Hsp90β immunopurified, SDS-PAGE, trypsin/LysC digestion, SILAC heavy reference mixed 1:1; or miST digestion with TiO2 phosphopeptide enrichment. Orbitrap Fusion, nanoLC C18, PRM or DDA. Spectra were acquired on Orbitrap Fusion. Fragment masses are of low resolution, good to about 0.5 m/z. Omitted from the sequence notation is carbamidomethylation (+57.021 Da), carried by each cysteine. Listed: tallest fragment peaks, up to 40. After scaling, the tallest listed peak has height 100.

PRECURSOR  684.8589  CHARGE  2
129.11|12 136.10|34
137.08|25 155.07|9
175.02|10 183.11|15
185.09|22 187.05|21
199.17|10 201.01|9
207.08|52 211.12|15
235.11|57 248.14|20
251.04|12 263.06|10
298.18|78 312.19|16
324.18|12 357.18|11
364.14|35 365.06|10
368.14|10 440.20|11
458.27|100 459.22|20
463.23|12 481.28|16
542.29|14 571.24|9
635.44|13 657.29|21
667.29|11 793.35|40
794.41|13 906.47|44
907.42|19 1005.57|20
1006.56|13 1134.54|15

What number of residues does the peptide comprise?
It has 11 residues.

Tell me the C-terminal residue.
Residue: arginine (R).

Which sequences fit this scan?
AYEVLK(+8.01)DEDLR(+10.01) (confidence 99%)

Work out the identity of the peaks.
| m/z | ion |
|---|---|
| 185.09 | y1 |
| 298.18 | y2 |
| 542.29 | y4 |
| 657.29 | y5 |
| 793.35 | y6 |
| 906.47 | y7 |
| 1005.57 | y8 |
| 1134.54 | y9 |
| 235.11 | b2 |
| 364.14 | b3 |
| 463.23 | b4 |
| 207.08 | a2 |
| 136.10 | Imm-Y |
| 365.06 | b3 iso1 |
| 794.41 | y6 iso1 |
| 907.42 | y7 iso1 |
| 1006.56 | y8 iso1 |

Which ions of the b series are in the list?
b2, b3 and b4.

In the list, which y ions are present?
y1, y2, y4, y5, y6, y7, y8 and y9.

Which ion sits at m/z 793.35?
The peak at m/z 793.35 comes from y6, that is, the last 6 residues (KDEDLR), charge 1+.